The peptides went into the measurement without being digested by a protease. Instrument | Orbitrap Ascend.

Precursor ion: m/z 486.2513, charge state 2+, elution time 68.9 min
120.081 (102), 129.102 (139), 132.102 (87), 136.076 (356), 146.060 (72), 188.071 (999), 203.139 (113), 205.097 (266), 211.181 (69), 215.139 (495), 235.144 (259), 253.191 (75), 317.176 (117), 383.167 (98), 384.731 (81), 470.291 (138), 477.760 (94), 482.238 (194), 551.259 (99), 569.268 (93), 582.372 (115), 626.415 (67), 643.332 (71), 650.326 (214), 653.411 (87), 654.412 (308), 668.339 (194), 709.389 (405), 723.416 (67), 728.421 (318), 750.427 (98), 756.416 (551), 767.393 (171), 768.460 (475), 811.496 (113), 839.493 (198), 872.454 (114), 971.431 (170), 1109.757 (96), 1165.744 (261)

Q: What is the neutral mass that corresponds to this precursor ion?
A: 970.488 Da, the result of (m/z minus 1.00728) times 2.

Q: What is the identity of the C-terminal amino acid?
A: Tryptophan, W.

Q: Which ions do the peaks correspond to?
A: 205.097 (y1), 383.167 (b4), 482.238 (b5), 569.268 (b6), 668.339 (b7), 551.259 (b6-H2O), 650.326 (b7-H2O)

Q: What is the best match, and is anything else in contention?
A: SSAHVSVVW (confidence 99%)